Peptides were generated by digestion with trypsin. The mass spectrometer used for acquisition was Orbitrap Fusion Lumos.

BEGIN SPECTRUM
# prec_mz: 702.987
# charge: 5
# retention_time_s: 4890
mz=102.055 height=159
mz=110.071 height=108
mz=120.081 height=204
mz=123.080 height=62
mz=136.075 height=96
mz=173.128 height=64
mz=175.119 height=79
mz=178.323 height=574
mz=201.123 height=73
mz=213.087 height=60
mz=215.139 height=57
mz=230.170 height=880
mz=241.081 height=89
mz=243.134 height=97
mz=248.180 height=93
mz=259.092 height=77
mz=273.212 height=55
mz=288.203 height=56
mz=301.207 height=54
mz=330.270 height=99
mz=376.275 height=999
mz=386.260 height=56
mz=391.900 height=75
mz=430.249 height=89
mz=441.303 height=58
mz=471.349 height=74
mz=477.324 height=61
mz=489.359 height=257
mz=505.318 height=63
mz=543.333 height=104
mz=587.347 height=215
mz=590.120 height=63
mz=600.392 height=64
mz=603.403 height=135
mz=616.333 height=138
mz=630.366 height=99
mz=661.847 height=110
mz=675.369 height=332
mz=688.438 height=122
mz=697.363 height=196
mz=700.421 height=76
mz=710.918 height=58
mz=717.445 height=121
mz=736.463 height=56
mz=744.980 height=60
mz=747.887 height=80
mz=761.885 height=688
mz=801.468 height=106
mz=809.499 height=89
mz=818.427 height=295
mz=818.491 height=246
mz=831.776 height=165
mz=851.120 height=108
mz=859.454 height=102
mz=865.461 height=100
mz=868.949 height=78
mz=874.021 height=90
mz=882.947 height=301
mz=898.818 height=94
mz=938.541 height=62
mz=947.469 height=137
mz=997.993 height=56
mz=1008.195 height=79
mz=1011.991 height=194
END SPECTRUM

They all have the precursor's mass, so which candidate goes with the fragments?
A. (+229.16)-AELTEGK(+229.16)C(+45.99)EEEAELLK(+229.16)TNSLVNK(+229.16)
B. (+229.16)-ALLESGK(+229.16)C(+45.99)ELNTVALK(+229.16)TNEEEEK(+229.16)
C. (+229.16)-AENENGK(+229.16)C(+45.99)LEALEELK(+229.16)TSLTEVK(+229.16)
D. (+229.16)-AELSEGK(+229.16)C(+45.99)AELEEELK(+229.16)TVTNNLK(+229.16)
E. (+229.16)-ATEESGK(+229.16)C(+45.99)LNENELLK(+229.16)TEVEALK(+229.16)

D ((+229.16)-AELSEGK(+229.16)C(+45.99)AELEEELK(+229.16)TVTNNLK(+229.16)).

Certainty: very strong, 99%
Interpreted peaks: y1 (376.275) | y2 (489.359) | y3 (603.403) | y4 (717.445) | y5 (818.491) | y8^2+ (688.438) | y9^2+ (744.980) | y10^2+ (809.499) | y11^2+ (874.021) | y12^2+ (938.541) | b1 (301.207) | b2 (430.249) | b3 (543.333) | b4 (630.366) | b7^2+ (587.347) | b8^2+ (661.847) | b9^2+ (697.363) | b10^2+ (761.885) | b11^2+ (818.427) | b12^2+ (882.947) | b13^2+ (947.469) | b14^2+ (1011.991) | b16^3+ (831.776) | b17^3+ (865.461) | b21^3+ (1008.195) | y2-H2O (471.349) | y4-NH3 (700.421) | y5-NH3 (801.468) | y9-NH3^2+ (736.463) | a1 (273.212) | int. LS-CO (173.128) | int. LS (201.123) | int. EL-CO (215.139) | int. EE-H2O (241.081) | int. EL (243.134) | int. EE (259.092) | int. ELK(+229.16) (600.392) | immonium E (102.055) | whole tag (230.170)